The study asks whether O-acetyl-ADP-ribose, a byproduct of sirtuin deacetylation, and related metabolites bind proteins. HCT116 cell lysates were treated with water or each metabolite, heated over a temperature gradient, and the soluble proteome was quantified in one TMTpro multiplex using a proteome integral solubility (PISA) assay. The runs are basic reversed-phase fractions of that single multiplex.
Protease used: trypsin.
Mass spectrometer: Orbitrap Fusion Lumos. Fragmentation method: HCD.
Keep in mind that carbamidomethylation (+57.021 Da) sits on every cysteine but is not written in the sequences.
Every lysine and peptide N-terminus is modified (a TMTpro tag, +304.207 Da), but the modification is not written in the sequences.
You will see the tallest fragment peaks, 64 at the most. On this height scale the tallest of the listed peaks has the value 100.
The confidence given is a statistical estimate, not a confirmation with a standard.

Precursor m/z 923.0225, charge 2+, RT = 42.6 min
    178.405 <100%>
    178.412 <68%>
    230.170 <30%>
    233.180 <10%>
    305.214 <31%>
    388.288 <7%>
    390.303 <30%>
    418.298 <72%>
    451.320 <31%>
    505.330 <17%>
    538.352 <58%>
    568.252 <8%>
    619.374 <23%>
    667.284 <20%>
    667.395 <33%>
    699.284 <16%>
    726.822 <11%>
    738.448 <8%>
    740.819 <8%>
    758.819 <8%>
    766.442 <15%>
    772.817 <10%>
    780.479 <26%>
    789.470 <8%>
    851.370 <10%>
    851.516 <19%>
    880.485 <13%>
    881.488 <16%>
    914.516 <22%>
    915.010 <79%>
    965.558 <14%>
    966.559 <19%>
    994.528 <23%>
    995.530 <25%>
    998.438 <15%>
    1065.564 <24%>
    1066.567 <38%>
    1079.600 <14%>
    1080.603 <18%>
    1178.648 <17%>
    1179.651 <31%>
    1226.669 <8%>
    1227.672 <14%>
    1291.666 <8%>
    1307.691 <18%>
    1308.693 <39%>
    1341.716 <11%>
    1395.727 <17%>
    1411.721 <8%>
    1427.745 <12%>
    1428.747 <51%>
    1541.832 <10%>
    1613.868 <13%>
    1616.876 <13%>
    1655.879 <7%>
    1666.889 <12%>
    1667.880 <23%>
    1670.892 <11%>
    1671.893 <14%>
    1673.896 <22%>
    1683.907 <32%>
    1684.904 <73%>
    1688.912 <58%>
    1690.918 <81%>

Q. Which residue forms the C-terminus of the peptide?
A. Lysine, K.

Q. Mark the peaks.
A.
- 451.320: y1 +K
- 538.352: y2 +S
- 667.395: y3 +E
- 780.479: y4 +L
- 851.516: y5 +A
- 965.558: y6 +N
- 1079.600: y7 +N
- 1226.669: y8 +F
- 1427.745: y10 +SN
- 418.298: b1 +I
- 505.330: b2 +S
- 619.374: b3 +N
- 766.442: b4 +F
- 880.485: b5 +N
- 994.528: b6 +N
- 1065.564: b7 +A
- 1178.648: b8 +L
- 1307.691: b9 +E
- 390.303: a1
- 738.448: a4
- 914.516: p-NH3++
- 305.214: intact tag
- 995.530: b6 isotope
- 1080.603: y7 isotope

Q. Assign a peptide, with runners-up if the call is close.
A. ISNFNNALESK
Confidence in the match: 99%

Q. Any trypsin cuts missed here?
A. It has none.